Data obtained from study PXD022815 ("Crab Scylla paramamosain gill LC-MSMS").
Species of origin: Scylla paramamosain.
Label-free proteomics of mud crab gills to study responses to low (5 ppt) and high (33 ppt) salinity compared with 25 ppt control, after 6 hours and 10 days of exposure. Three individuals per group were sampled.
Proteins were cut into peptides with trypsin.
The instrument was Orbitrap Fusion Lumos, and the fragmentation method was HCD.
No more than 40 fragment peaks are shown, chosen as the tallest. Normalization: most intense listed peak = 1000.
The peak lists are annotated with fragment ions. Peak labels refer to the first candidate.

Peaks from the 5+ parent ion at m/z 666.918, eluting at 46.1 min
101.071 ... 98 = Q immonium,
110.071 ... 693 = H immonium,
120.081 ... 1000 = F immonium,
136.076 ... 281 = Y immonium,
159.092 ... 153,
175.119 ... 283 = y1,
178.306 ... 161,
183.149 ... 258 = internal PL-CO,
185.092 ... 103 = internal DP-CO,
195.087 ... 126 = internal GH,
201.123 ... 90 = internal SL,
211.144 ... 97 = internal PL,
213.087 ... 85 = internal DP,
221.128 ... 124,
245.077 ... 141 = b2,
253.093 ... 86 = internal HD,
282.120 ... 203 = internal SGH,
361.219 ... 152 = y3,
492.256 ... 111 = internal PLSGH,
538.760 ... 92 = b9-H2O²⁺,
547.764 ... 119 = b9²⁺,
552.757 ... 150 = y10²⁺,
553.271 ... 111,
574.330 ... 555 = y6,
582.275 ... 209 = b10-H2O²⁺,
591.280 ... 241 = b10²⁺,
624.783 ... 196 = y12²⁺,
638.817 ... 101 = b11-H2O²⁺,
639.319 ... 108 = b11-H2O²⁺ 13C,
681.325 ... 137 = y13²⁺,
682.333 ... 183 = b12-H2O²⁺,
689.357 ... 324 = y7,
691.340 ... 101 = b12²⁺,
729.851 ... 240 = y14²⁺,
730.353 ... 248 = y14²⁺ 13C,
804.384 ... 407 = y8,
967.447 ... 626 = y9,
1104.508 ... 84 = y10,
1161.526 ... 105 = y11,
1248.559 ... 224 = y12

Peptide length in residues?
30 residues.

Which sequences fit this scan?
EDIHDSRLQSLSQTFDPLSGHYDDGGVSVR
P(correct): 99%
Also possible: none

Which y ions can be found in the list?
y1, y3, y6, y7, y8, y9, y10, y11, y12, y13 and y14.